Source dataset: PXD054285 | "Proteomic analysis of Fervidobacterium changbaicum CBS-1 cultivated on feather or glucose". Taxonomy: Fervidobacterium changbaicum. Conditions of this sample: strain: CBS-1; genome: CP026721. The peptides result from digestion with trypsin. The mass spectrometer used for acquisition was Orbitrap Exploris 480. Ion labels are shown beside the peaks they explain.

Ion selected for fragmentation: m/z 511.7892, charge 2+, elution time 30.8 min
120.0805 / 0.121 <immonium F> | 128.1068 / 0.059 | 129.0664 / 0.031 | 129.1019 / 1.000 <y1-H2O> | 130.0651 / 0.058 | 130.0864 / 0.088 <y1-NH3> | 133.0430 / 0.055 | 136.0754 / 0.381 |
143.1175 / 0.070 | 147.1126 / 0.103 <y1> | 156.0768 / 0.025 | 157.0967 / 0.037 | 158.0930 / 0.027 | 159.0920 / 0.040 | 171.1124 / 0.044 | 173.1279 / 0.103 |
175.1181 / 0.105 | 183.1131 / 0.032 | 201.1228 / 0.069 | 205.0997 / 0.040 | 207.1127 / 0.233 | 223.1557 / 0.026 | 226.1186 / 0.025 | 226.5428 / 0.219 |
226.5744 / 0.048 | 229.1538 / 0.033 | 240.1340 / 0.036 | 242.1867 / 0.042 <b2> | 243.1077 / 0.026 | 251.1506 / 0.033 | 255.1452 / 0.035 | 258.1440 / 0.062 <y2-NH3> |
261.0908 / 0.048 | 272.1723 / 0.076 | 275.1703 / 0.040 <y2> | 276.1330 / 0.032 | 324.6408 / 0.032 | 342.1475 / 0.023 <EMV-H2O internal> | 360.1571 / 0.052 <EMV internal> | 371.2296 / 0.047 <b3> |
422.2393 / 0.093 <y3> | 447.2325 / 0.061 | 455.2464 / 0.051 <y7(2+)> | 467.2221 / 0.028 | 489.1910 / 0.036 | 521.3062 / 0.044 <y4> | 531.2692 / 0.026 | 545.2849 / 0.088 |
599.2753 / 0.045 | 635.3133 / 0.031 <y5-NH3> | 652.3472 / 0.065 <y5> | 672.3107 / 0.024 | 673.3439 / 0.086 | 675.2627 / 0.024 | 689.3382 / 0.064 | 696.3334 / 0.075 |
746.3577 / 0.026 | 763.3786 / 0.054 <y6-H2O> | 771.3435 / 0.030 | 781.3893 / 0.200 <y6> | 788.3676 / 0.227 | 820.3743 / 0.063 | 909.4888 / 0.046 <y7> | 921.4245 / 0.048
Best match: LKEMVFQK 0.99
Calculated mass: 1021.5630 Da
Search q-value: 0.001
Protein match: Glycine--tRNA ligase beta subunit (glyS, A0ABX5QR21)
Residues whose order the peaks leave open: none